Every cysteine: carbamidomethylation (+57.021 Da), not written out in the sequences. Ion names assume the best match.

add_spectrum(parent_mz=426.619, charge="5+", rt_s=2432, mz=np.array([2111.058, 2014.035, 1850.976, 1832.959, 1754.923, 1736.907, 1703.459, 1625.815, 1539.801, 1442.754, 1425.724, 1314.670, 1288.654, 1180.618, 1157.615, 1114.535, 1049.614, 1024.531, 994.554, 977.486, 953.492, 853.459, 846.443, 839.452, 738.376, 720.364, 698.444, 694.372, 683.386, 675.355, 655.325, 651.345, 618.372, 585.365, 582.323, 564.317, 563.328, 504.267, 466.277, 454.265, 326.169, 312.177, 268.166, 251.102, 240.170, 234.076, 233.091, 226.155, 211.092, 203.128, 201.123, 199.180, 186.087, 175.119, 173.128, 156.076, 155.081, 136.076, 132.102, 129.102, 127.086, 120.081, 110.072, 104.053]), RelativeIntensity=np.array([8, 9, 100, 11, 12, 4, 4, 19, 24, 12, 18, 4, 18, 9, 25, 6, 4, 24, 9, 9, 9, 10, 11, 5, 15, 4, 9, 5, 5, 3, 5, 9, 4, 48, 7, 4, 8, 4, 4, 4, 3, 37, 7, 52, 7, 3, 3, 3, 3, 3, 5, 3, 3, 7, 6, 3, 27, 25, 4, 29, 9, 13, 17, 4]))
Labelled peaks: 1850.98: y15+; 251.10: a2+; 312.18: y2+; 136.08: imm. Y; 1157.62: y9+; 1625.82: y13+; 1425.72: y11+; 1288.65: y10+; 110.07: imm. H; 1832.96: y15-H2O+; 994.55: y8+; 2014.04: y16+; 563.33: internal PKSLH; 175.12: y1+; 173.13: internal SL-CO; 201.12: internal SL; 694.37: internal PKSLHM; 466.28: internal KSLH; 104.05: imm. M; 1736.91: y14-NH3+; 186.09: internal AN; 226.16: internal PK
Matches:
1. DYPKSLHMYANRLLDHR (0.99)
Modifications: none
Elemental formula: C94H145N29O26S
Matched intensity: 50%
Bond coverage: 9 of 16
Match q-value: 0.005
From protein: Apolipoprotein B-100 (APOB, P04114)
Protein positions: 1199-1215
Species: Homo sapiens

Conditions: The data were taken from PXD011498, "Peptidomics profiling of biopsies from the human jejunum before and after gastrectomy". The sample originates from Homo sapiens. Sample details: material: jejunum biopsy tissue; extract: peptides, guanidine HCl homogenate, acetonitrile precipitation, HLB solid phase extraction, reduced and alkylated. Enzyme: none (no digestion step). The mass spectrometer was Q Exactive.